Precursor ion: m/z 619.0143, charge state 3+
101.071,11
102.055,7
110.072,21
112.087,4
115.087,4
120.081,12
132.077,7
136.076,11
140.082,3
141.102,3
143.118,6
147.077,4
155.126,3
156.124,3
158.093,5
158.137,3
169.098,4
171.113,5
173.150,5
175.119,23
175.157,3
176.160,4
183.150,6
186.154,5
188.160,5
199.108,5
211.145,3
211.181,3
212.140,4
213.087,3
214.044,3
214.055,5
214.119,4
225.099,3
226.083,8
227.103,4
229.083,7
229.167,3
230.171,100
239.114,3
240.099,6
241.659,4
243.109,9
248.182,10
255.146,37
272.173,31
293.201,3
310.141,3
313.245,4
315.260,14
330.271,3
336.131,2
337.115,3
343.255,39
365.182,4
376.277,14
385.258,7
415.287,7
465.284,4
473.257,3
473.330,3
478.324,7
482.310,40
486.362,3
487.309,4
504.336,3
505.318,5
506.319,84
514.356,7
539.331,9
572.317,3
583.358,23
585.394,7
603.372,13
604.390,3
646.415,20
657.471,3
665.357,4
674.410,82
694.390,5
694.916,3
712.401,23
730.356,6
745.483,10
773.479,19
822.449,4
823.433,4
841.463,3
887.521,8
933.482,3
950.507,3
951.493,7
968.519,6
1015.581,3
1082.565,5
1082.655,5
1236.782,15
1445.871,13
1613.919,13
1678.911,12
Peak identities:
| m/z | ion |
|---|---|
| 175.119 | y1 |
| 272.173 | y2 |
| 385.258 | y3 |
| 482.310 | y4 |
| 241.659 | y4^2 |
| 583.358 | y5 |
| 712.401 | y6 |
| 968.519 | y8 |
| 1082.565 | y9 |
| 343.255 | b1 |
| 506.319 | b2 |
| 603.372 | b3 |
| 674.410 | b4 |
| 773.479 | b5 |
| 887.521 | b6 |
| 1015.581 | b7 |
| 158.093 | y1-17 |
| 255.146 | y2-17 |
| 465.284 | y4-17 |
| 694.390 | y6-18 |
| 822.449 | y7-18 |
| 823.433 | y7-17 |
| 950.507 | y8-18 |
| 951.493 | y8-17 |
| 315.260 | a1 |
| 478.324 | a2 |
| 646.415 | a4 |
| 745.483 | a5 |
| 141.102 | int PA-28 |
| 143.118 | int AV-28 |
| 169.098 | int PA |
| 171.113 | int AV |
| 183.150 | int PL-28 |
| 199.108 | int TP |
| 211.145 | int PL |
| 214.119 | int VN |
| 243.109 | int NQ |
| 101.071 | imm Q |
| 102.055 | imm E |
| 112.087 | imm R-17 |
| 136.076 | imm Y |
| 230.171 | intact tag |
Candidate: (+229.16)-LYPAVNQQETPLPR
ID confidence: 99%
PTMs: a TMT 6/10/11-plex tag on the N-terminus; Formula: C81[13C]4H136N21[15N]O24; Calculated mass: 1854.0202 Da; Error: +0.4 ppm

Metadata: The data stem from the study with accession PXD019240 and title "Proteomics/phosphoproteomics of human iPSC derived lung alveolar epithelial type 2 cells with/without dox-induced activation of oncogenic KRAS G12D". The biological material was derived from Homo sapiens. Experimental condition: strain: iPSC line with NKX2-1 GFP and SFTPC tdTomato reporters; material: iPSC-derived alveolar epithelial type 2 cells; genotype: doxycycline-inducible KRAS G12D in AAVS1; extract: whole proteome; tmt mix: doxycycline vs vehicle. The enzyme used for digestion was trypsin. Recorded on Q Exactive HF-X. Fragment peaks have been charge-reduced to 1+ wherever their charge could be determined.